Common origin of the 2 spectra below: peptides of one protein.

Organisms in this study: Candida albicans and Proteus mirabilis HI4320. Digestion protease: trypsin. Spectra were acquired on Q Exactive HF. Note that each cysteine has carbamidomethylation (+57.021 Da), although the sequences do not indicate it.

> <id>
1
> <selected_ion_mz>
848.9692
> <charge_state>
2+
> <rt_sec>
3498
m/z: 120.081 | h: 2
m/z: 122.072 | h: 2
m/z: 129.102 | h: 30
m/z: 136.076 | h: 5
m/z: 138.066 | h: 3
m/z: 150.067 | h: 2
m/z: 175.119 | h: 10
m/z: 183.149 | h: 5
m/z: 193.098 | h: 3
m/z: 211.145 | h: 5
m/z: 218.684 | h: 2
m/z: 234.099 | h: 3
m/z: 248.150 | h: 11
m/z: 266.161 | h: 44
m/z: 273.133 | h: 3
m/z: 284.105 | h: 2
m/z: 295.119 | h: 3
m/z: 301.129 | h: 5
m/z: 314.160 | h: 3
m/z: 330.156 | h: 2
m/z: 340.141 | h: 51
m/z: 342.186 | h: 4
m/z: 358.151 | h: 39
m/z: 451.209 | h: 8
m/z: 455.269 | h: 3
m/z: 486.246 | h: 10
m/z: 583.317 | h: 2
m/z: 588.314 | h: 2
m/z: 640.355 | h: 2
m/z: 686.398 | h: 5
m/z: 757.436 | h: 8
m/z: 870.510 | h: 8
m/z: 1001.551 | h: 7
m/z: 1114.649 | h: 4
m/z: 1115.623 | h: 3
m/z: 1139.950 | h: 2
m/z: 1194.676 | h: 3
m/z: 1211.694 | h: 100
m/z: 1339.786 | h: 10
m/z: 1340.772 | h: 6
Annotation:
  175.119 y1 +R
  686.398 y7
  757.436 y8 +A
  870.510 y9 +L
  1001.551 y10 +M
  1114.649 y11 +I
  1211.694 y12 +P
  1339.786 y13 +K
  358.151 b3 +GYH
  486.246 b4 +K
  1194.676 y12-NH3
  340.141 b3-H2O
  193.098 a2
  330.156 a3
  183.149 int(PI-CO)
  211.145 int(PI)
  266.161 int(HK)
  273.133 int(YH-CO)
  301.129 int(YH)
  342.186 int(PIM)
  455.269 int(PIML)
  136.076 imm(Y)
Matches:
- GYHKPIMLAGGIGNIR, probability 0.99

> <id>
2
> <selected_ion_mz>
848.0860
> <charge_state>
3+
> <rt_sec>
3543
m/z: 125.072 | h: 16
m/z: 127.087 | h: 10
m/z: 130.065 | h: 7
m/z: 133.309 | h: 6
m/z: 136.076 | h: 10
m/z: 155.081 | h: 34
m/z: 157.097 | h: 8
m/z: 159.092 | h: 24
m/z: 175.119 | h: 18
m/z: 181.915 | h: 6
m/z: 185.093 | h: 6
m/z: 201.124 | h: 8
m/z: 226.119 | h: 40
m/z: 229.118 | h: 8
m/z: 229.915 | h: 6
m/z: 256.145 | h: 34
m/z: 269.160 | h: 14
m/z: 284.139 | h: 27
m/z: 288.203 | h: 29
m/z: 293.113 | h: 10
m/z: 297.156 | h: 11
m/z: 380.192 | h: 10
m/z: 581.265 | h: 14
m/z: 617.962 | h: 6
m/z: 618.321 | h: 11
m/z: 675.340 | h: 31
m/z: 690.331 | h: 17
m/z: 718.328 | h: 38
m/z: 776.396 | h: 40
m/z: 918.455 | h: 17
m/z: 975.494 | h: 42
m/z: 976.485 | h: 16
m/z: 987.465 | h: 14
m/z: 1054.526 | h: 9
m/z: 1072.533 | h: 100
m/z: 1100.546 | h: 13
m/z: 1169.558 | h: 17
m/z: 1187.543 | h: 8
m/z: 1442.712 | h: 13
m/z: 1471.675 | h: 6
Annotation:
  175.119 y1 +R
  288.203 y2 +I
  618.321 y6
  675.340 y7 +G
  776.396 y8 +T
  918.455 y10 +AA
  975.494 y11 +G
  1072.533 y12 +P
  1442.712 y15 +SPW
  229.118 b2 +VE
  581.265 b5 +THN
  718.328 b6 +H
  987.465 b9 +PTA
  1100.546 b10 +I
  380.192 y8-NH3++
  1054.526 y12-H2O
  1169.558 b11-H2O
  201.124 a2
  690.331 a6
  127.087 int(PG-CO)
  155.081 int(PG)
  157.097 int(SP-CO)
  185.093 int(SP)
  226.119 int(PGA)
  256.145 int(PW-CO)
  284.139 int(PW)
  297.156 int(PGAA)
  159.092 imm(W)
Matches:
- VETHNHPTAISPWPGAATGSGGEIR, probability 0.99

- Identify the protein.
  Phosphoribosylformylglycinamidine synthase (purL, B4EZW3, Proteus mirabilis).

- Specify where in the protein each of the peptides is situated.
  VETHNHPTAISPWPGAATGSGGEIR (292-316), GYHKPIMLAGGIGNIR (405-420).

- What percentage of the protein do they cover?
  The peptides cover 41 of the 1296 residues, i.e. 3%.